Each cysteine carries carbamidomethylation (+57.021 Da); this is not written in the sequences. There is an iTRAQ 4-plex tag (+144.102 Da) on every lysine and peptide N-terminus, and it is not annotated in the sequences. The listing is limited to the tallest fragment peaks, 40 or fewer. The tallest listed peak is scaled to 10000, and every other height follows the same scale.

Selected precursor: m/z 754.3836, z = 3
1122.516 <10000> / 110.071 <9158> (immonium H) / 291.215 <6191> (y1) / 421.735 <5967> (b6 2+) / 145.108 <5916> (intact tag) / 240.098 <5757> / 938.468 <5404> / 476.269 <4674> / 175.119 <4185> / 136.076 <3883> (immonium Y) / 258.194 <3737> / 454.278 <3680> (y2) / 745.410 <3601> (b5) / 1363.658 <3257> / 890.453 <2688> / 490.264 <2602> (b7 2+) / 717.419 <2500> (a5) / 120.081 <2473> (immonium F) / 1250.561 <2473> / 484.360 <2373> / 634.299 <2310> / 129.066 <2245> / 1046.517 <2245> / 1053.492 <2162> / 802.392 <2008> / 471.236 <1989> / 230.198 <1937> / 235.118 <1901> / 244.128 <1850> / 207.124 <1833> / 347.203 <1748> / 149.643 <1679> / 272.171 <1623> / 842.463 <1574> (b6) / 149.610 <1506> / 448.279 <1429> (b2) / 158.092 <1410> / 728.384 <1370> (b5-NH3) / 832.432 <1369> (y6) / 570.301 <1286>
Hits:
- FRPAEPHFTSDGSSFYK (90%)
Modifications: only the fixed ones
Precursor mass error: +5.9 ppm
Share of listed intensity explained: 41%
Bond coverage: 7 of 16
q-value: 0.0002
From protein: Dipeptidyl peptidase 4 (Dpp4, P28843)
Order taken from the database: F1-R2, P3-E5, F8-D11, G12-F15

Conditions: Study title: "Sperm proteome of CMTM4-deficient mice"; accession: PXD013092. The material is from Mus musculus. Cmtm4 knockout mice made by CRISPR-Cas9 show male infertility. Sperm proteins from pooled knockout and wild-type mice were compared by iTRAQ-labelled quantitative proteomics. Sample details: material: sperm; itraq mix: Cmtm4 knockout and wild type. The proteins underwent trypsin digestion. Tandem mass spectra were obtained on Q Exactive.